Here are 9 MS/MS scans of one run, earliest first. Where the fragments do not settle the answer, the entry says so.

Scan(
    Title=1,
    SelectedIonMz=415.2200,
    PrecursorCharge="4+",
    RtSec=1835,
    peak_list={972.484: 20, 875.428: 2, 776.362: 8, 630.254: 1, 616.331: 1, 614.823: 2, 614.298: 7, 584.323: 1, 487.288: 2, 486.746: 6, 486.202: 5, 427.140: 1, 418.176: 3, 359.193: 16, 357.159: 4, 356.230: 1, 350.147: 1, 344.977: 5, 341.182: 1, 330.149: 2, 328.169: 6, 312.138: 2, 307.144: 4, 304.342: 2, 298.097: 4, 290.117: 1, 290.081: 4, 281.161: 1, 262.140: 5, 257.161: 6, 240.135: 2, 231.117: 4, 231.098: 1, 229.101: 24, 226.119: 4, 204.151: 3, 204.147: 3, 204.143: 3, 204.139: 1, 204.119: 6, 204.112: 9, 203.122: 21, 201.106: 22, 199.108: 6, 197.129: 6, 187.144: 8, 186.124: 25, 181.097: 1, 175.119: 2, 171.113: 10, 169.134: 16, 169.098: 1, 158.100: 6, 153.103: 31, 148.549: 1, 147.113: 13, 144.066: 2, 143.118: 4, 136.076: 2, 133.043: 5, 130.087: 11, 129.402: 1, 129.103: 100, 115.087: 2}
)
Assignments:
mz,ion
147.113,y1 +K
262.140,y2 +D
359.193,y3 +P
487.288,y4 +K
616.331,y5 +E
776.362,y6 +C(+57.02)
875.428,y7 +V
972.484,y8 +P
486.746,y8^2
614.823,y11^2 +AGK
199.108,b2 +TP
330.149,b3 +M
129.103,y1-18
130.087,y1-17
341.182,y3-18
181.097,b2-18
312.138,b3-18
171.113,a2
257.161,internal-AGK
328.169,internal-PMV
356.230,internal-VAGK
357.159,internal-PVC(+57.02)
418.176,internal-C(+57.02)EK
486.202,internal-PVC(+57.02)E
584.323,internal-PMVAGK
614.298,internal-PVC(+57.02)EK
133.043,C(cam) immonium
Match: TPMVAGKPVC(+57.02)EKPDK at M+1, probability 90%
PTMs: carbamidomethylation on C10; Monoisotopic mass: 1655.8375 Da; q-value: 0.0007

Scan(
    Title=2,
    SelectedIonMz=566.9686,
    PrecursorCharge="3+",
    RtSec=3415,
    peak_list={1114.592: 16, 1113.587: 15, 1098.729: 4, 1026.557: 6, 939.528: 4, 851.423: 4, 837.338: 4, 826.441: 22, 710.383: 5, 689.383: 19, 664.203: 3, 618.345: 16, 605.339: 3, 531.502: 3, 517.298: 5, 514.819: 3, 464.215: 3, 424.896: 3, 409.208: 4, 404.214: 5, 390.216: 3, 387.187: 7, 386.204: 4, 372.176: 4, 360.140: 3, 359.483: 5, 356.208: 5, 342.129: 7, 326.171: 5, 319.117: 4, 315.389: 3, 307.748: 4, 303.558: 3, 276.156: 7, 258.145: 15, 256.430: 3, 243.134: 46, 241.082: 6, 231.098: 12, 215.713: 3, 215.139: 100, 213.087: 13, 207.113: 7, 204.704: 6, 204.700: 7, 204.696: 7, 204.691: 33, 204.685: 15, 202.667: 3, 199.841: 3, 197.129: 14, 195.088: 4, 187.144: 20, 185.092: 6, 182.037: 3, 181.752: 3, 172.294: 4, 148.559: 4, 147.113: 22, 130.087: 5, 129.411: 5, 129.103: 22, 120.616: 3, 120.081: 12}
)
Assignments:
mz,ion
147.113,y1 +K
276.156,y2 +E
404.214,y3 +Q
517.298,y4 +I
618.345,y5 +T
689.383,y6 +A
826.441,y7 +H
939.528,y8 +L
1026.557,y9 +S
1113.587,y10 +S
243.134,b2 +LE
372.176,b3 +E
129.103,y1-18
130.087,y1-17
258.145,y2-18
386.204,y3-18
387.187,y3-17
215.139,a2
213.087,internal-ET-18
231.098,internal-ET
342.129,internal-EET-18
360.140,internal-EET
1114.592,y10 isotope
Match: LEETISSLHATIQEK, probability 75%

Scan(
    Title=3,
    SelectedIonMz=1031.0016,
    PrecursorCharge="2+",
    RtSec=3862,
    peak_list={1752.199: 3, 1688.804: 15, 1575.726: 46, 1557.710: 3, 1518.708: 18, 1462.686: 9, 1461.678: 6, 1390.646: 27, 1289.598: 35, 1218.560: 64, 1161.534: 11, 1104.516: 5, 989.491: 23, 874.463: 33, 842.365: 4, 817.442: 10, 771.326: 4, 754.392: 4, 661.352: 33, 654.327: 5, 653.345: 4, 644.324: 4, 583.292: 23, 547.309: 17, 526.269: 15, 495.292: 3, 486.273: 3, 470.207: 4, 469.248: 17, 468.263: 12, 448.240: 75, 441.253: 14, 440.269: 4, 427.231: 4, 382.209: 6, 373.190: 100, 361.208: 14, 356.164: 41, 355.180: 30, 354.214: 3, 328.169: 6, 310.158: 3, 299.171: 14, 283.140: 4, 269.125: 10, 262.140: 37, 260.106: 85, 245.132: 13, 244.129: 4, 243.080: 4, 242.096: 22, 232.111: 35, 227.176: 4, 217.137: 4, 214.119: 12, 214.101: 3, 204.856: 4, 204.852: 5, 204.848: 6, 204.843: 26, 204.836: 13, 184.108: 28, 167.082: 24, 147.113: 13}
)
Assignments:
mz,ion
147.113,y1 +K
262.140,y2 +D
361.208,y3 +V
448.240,y4 +S
547.309,y5 +V
661.352,y6 +N
817.442,y8 +GV
874.463,y9 +G
989.491,y10 +D
1104.516,y11 +D
1161.534,y12 +G
1218.560,y13 +G
1289.598,y14 +A
1390.646,y15 +T
1461.678,y16 +A
1518.708,y17 +G
1575.726,y18 +G
1688.804,y19 +L
260.106,b2 +QM
373.190,b3 +L
486.273,b4 +L
244.129,y2-18
644.324,y6-17
1557.710,y18-18
242.096,b2-18
243.080,b2-17
355.180,b3-18
356.164,b3-17
468.263,b4-18
469.248,b4-17
526.269,b5-17
583.292,b6-17
653.345,b7-18
654.327,b7-17
754.392,b8-18
232.111,a2
214.119,internal-VN
217.137,internal-ML-28
227.176,internal-LL
245.132,internal-ML
299.171,internal-LGGA
1462.686,y16 isotope
Match: QMLLGGATAGGDDGGVNVSVDK, probability 75%

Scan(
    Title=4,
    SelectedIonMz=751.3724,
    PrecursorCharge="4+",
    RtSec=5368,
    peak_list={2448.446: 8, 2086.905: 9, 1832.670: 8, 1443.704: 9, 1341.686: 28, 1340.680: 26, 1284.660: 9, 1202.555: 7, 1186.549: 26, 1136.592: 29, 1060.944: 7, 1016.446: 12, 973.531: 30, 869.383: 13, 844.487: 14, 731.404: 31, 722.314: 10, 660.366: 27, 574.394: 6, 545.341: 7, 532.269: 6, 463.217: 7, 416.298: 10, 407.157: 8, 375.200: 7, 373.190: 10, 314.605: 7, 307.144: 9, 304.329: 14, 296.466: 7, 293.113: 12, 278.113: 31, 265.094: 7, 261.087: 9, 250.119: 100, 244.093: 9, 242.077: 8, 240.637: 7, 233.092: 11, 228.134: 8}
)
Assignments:
mz,ion
416.298,y3 +IRK
545.341,y4 +E
660.366,y5 +D
731.404,y6 +A
844.487,y7 +L
973.531,y8 +E
1136.592,y9 +Y
1340.680,y11 +GF
278.113,b2 +NY
407.157,b3 +E
261.087,b2-17
250.119,a2
228.134,internal-NL
244.093,internal-EN
293.113,internal-YE
1341.686,y11 isotope
Match: NYEGQRPC(+57.02)NLAENLGFYELADEIRK at M+3, probability 80%

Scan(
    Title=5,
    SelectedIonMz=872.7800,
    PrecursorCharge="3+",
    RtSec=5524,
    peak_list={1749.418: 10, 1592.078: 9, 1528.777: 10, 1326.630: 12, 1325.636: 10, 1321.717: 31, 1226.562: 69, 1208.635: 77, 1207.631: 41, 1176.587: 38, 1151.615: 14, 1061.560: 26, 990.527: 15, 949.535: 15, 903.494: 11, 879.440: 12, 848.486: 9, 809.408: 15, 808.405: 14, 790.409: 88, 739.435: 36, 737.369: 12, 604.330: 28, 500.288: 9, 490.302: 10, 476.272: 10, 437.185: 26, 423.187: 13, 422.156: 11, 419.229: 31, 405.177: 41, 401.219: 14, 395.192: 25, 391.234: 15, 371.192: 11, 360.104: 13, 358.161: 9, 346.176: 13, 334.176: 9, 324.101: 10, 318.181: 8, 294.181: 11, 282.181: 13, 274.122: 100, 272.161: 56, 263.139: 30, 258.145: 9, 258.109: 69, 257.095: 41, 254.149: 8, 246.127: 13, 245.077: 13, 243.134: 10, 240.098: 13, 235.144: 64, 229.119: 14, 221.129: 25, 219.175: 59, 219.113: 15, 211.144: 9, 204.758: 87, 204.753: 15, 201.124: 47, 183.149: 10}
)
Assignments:
mz,ion
604.330,y5
790.409,y6 +W
903.494,y7 +I
990.527,y8 +S
1061.560,y9 +A
1176.587,y10 +D
739.435,b7
1326.630,b12
949.535,b9-18
Match: TDKPLALVEDDELDASIWNETIK at M+1, probability 90%
PTMs: none; Monoisotopic mass: 2614.3014 Da; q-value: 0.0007

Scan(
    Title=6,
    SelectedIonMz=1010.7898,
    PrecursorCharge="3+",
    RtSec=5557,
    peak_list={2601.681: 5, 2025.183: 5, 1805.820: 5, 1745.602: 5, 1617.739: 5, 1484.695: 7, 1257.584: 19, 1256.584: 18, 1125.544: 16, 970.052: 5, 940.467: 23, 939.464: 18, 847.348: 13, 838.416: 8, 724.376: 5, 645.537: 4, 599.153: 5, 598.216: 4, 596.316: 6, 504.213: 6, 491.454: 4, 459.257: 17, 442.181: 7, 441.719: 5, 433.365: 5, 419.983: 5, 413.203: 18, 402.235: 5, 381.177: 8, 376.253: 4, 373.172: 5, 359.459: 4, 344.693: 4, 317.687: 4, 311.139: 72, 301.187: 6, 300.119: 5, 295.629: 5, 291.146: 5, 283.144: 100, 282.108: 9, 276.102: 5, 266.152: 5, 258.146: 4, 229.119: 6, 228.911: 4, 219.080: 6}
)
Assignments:
mz,ion
301.187,y3 +GPK
402.235,y4 +T
459.257,y5 +G
596.316,y6 +H
724.376,y7 +Q
838.416,y8 +N
939.464,y9 +T
1125.544,y10 +W
1256.584,y11 +M
1484.695,y13 +DI
311.139,b2 +FY
442.181,b3 +M
283.144,a2
219.080,internal-MS
229.119,internal-ID
258.146,internal-SGI
276.102,internal-MSG
282.108,internal-DPS-18
300.119,internal-DPS
373.172,internal-SGID
413.203,internal-IDPS
940.467,y9 isotope
1257.584,y11 isotope
Match: FYMSGIDPSVESTMDIMWTNQHGTGPK at M+1, probability 90%
PTMs: none; Monoisotopic mass: 3028.3405 Da; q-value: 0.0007

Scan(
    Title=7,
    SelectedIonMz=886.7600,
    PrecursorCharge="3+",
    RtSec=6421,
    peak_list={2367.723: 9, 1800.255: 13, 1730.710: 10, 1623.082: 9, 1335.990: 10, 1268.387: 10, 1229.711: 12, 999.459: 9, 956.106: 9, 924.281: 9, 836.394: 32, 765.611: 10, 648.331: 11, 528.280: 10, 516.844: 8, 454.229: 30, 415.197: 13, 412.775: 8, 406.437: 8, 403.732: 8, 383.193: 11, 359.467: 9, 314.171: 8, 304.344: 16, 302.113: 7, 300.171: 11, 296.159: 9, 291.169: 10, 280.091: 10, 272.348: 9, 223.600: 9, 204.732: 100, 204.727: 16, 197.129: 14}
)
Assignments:
mz,ion
296.159,y5^2
648.331,y6 +G
836.394,y8 +GM
999.459,y9 +Y
300.171,b2 +LW
415.197,b3 +D
528.280,b4 +L
Match: LWDLPVIFVC(+57.02)ENNGYGMGTSVER at M+2, probability 90%
PTMs: carbamidomethylation on C10; Monoisotopic mass: 2655.2461 Da; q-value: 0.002

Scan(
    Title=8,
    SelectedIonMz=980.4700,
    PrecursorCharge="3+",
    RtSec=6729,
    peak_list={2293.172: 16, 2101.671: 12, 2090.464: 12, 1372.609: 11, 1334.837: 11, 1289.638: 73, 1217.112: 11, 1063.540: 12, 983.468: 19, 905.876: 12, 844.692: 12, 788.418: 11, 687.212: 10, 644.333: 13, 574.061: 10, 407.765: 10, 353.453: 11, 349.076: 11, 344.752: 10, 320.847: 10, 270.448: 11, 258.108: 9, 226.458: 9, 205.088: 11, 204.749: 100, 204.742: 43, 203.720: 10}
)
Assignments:
mz,ion
788.418,y7
1063.540,y9 +FQ
1289.638,y11 +PE
258.108,b3 +AAD
983.468,b10
Match: AADSLADPLEYENLFPEFQEALQAEK at M+1, probability 40%; AADSLADPLEYEN(+0.98)LFPEFQEALQAEK, probability 20%
Either deamidation, or the instrument picked a heavier isotope.

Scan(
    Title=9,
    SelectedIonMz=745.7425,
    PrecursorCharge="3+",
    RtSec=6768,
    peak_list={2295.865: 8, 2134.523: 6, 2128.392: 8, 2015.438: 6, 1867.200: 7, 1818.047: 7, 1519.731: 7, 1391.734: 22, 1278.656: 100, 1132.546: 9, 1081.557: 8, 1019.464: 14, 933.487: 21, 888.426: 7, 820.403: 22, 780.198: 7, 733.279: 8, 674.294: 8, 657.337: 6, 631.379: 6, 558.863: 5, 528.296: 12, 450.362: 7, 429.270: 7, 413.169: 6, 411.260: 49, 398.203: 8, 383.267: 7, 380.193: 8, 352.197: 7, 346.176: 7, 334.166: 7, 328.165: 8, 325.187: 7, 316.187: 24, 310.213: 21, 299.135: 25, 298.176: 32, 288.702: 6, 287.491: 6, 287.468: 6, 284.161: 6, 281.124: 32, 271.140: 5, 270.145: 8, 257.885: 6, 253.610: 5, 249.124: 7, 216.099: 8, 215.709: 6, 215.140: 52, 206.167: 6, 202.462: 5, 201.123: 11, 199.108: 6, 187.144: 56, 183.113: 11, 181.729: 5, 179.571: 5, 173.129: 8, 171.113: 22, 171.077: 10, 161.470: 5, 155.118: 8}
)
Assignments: -
Match: not identified

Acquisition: Proteolytic enzyme: trypsin. Instrument for these spectra: Q Exactive.